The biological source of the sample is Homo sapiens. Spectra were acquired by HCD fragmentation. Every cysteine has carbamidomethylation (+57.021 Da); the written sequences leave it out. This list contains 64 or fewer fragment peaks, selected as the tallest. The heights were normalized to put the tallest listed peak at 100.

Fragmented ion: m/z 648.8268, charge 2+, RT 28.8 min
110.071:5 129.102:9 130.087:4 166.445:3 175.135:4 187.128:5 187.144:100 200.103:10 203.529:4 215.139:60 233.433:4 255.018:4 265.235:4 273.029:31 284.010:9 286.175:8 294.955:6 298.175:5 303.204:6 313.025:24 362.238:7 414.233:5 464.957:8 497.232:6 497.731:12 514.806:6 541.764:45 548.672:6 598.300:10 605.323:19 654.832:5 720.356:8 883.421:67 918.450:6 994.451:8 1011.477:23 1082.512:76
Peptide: TLAQYDNESKK
Reliability: almost certain
Also possible: -
Formula: C55H89N15O21
Calculated monoisotopic mass: 1295.6357 Da
Matched intensity: 77%
From protein: Cytoplasmic tyrosine-protein kinase BMX (BMX, P51813)
Species: Homo sapiens
Measured neutral mass: 1295.639 Da
Annotated peaks:
  362.238 y3
  605.323 y5
  720.356 y6
  883.421 y7
  1011.477 y8
  1082.512 y9
  541.764 y9²⁺
  598.300 y10²⁺
  215.139 b2
  286.175 b3
  414.233 b4
  129.102 y1-H2O
  130.087 y1-NH3
  994.451 y8-NH3
  497.232 y8-H2O²⁺
  497.731 y8-NH3²⁺
  187.144 a2
  200.103 int(AQ)